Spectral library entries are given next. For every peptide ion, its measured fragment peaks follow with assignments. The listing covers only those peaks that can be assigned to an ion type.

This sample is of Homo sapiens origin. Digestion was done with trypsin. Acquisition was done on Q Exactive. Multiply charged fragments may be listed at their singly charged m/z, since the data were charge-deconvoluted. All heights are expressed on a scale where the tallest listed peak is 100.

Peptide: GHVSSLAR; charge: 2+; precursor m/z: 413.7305
110.071=36 [Imm-H] 112.087=4 [Imm-R-NH3] 158.092=8 [y1-NH3+]
167.092=34 [a2+] 175.119=32 [y1+] 195.087=100 [b2+]
201.124=2 [internal-SL] 209.139=7 [internal-HV-CO] 229.130=6 [y2-NH3+]
237.134=4 [internal-HV] 246.157=1 [y2+] 294.155=12 [b3+]
342.213=5 [y3-NH3+] 359.237=2 [y3+] 385.219=5 [y7++]
446.271=6 [y4+] 533.304=66 [y5+] 614.358=7 [y6-H2O+]
632.371=79 [y6+]
Confidence: confident, 99%

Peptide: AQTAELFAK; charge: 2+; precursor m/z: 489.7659
101.071=12 [Imm-Q] 102.055=11 [Imm-E] 120.081=63 [Imm-F]
129.102=50 [y1-H2O+] 130.086=28 [y1-NH3+] 145.097=10 [internal-TA-CO]
147.112=52 [y1+] 155.081=14 [internal-TA-H2O] 172.107=9 [a2+]
173.091=24 [internal-TA] 183.076=74 [b2-NH3+] 200.102=66 [b2+]
200.138=8 [y2-H2O+] 201.086=16 [internal-AE] 215.138=12 [internal-EL-CO]
218.149=42 [y2+] 243.133=8 [internal-EL] 261.159=7 [internal-LF]
284.122=11 [b3-NH3+] 301.149=8 [b3+] 302.133=44 [internal-TAE]
314.169=16 [internal-AEL] 365.217=58 [y3+] 390.204=7 [internal-ELF]
415.217=20 [internal-TAEL] 461.238=7 [internal-AELF] 478.301=40 [y4+]
589.330=7 [y5-H2O+] 607.344=23 [y5+] 678.380=41 [y6+]
761.413=10 [y7-H2O+] 779.427=100 [y7+] 889.476=18 [y8-H2O+]
890.458=25 [y8-NH3+]
Confidence: confident, 99%

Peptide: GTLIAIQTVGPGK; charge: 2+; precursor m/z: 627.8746
101.071=4 [Imm-Q] 129.102=49 [y1-H2O+] 147.112=15 [y1+]
157.133=14 [internal-IA-CO] 159.077=4 [b2+] 185.128=8 [internal-IA]
199.180=18 [internal-LI-CO] 201.123=9 [internal-TV] 204.133=4 [y2+]
212.103=7 [internal-GPG] 215.137=4 [internal-TL] 227.174=7 [internal-LI]
230.112=7 [internal-QT] 242.149=9 [internal-IQ] 254.149=100 [b3-H2O+]
272.159=26 [b3+] 283.176=4 [y3-H2O+] 301.186=35 [y3+]
325.186=14 [internal-IQT-H2O] 329.182=5 [internal-QTV] 340.196=4 [y4-H2O+]
343.197=17 [internal-IQT] 358.207=83 [y4+] 414.235=5 [internal-AIQT]
438.269=4 [b5-H2O+] 456.279=4 [b5+] 457.276=26 [y5+]
558.324=27 [y6+] 669.351=27 [y7-NH3+] 686.383=29 [y7+]
799.464=53 [y8+] 870.503=94 [y9+] 983.596=22 [y10+]
Confidence: confident, 99%

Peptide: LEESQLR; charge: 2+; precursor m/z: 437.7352
101.071=3 [Imm-Q] 102.055=9 [Imm-E] 158.092=4 [y1-NH3+]
175.119=19 [y1+] 198.087=2 [internal-SQ-H2O] 215.139=49 [a2+]
216.098=5 [internal-SQ] 243.133=19 [b2+] 271.175=5 [y2-NH3+]
288.202=5 [y2+] 327.129=4 [internal-ESQ-H2O] 345.140=3 [internal-ESQ]
399.234=3 [y3-NH3+] 416.259=4 [y3+] 486.266=3 [y4-NH3+]
503.292=32 [y4+] 614.321=13 [y5-H2O+] 632.334=100 [y5+]
743.363=13 [y6-H2O+] 761.377=63 [y6+]
Confidence: confident, 99%